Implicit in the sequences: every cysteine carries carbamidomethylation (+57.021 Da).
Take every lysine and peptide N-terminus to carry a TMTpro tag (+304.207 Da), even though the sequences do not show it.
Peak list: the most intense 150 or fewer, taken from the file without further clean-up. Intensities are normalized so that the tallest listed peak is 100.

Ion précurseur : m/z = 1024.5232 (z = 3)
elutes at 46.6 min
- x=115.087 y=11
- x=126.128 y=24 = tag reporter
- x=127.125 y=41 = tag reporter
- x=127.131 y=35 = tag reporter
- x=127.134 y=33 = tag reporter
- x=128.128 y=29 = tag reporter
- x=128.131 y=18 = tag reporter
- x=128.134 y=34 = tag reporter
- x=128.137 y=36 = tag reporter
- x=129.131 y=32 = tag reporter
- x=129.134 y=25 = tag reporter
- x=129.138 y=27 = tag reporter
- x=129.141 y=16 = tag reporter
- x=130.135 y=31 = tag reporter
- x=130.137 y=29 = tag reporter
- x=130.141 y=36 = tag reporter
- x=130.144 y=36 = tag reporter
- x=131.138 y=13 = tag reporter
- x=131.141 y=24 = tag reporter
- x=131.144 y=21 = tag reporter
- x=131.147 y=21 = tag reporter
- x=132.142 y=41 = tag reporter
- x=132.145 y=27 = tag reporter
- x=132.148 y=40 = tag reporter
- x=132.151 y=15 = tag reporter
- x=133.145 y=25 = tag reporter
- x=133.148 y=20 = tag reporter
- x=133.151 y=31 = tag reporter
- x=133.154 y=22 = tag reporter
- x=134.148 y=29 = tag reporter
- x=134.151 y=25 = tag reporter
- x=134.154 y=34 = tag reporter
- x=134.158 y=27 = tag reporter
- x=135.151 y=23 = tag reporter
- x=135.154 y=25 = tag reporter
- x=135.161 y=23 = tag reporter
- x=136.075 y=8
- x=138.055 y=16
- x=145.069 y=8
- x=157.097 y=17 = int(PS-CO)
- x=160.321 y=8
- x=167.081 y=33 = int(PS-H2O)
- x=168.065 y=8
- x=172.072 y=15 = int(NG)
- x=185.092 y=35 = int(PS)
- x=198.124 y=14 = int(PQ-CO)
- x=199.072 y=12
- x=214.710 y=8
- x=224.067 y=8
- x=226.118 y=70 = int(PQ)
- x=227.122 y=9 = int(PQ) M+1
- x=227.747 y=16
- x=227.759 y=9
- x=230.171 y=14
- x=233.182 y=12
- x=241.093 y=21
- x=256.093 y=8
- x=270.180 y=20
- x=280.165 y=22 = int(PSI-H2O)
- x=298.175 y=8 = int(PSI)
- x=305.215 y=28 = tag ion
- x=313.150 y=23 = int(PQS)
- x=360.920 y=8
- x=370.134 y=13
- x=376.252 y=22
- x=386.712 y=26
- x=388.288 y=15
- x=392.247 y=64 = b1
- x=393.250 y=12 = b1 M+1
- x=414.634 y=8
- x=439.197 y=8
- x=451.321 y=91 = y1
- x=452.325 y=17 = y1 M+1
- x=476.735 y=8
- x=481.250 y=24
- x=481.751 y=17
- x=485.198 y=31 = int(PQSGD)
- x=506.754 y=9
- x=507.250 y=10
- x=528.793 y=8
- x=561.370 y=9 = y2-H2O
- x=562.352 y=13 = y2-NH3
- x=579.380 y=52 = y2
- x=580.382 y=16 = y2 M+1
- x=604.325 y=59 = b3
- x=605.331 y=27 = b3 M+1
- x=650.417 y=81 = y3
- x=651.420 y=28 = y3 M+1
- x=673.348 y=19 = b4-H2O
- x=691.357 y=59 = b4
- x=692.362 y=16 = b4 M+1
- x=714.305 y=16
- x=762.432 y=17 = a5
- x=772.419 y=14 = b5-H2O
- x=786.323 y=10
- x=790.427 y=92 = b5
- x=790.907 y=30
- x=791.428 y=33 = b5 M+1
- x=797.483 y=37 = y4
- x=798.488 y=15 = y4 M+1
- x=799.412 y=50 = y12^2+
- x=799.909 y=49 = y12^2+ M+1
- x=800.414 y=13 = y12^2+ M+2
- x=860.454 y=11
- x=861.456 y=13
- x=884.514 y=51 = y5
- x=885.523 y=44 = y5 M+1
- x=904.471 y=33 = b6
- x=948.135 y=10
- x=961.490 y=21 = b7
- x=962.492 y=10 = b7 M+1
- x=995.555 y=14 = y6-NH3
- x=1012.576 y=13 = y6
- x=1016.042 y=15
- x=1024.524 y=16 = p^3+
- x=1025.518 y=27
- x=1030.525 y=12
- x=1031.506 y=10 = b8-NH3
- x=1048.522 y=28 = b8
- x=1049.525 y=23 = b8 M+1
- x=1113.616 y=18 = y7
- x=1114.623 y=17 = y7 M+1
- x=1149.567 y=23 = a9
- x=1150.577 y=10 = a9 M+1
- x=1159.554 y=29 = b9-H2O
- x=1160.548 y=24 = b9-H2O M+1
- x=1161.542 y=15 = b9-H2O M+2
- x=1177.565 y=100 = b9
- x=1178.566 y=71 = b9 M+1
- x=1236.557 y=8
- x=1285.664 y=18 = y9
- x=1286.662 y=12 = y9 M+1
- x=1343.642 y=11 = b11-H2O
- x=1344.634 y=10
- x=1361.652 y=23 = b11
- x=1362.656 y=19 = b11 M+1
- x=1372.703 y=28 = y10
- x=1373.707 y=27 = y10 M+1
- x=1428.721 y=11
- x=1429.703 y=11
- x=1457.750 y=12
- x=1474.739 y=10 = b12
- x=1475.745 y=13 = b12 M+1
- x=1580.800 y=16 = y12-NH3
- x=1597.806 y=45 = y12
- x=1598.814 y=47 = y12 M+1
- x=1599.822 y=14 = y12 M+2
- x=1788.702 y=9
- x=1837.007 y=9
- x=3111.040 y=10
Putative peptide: SPDSVNGSEPSIPQSGDTQSFAQK
Match probability: 99%
PTMs: only the fixed ones; Chemical formula: C118[13C]14H209N31[15N]4O48; Calculated mass: 3070.5340 Da; Mass error: +4.5 ppm; Intensity explained: 84%; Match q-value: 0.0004; From protein: Isoform 5 of Golgin subfamily A member 4 (GOLGA4, Q13439-5); Taxon: Homo sapiens

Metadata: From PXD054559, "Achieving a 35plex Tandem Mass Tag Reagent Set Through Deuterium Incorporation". organism=Homo sapiens. For digestion, trypsin was used. Fragmentation was done with HCD.